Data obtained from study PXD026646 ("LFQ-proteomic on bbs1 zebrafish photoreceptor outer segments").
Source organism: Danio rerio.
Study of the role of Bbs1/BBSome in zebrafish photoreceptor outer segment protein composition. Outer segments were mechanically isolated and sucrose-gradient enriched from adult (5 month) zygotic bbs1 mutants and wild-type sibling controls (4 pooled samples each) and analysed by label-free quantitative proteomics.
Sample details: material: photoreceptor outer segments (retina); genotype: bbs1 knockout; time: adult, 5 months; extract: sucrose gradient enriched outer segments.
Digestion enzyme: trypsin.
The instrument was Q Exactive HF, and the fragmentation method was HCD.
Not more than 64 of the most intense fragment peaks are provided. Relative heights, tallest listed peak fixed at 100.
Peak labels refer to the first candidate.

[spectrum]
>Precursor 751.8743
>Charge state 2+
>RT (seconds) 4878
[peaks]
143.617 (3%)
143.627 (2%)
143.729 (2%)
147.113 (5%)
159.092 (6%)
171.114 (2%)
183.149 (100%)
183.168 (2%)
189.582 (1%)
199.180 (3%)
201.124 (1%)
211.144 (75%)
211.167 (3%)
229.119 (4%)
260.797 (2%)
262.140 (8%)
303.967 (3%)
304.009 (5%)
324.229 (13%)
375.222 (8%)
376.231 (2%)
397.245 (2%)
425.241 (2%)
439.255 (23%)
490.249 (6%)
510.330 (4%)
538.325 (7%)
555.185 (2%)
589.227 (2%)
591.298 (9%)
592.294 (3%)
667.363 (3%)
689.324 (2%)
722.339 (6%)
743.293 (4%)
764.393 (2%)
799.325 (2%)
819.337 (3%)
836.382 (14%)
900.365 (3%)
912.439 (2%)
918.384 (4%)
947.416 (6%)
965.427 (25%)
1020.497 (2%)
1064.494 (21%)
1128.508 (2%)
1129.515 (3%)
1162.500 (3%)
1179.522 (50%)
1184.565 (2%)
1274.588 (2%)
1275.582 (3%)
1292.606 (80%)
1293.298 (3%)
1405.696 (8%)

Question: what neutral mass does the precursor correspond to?
Computed: 1501.734 Da. Method: (m/z − 1.00728) × 2.

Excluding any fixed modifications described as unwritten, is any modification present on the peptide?
The answer is no.

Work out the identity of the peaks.
147.113 -> y1+ | 262.140 -> y2+ | 375.222 -> y3+ | 490.249 -> y4+ | 591.298 -> y5+ | 722.339 -> y6+ | 836.382 -> y7+ | 965.427 -> y8+ | 1064.494 -> y9+ | 1179.522 -> y10+ | 1292.606 -> y11+ | 1405.696 -> y12+ | 211.144 -> b2+ | 324.229 -> b3+ | 439.255 -> b4+ | 538.325 -> b5+ | 667.363 -> b6+ | 947.416 -> y8-H2O+ | 1162.500 -> y10-NH3+ | 1274.588 -> y11-H2O+ | 1275.582 -> y11-NH3+ | 183.149 -> a2+ | 510.330 -> a5+ | 201.124 -> int. ID-CO | 229.119 -> int. ID

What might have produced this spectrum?
PIIDVENMTDLDK, firm

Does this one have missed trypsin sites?
None were missed.

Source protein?
Guanine nucleotide-binding protein subunit gamma (gngt1, Q6PBN9), residues 2 to 14.

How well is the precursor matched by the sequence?
A theoretical m/z of 751.8740 puts the error at +0.4 ppm.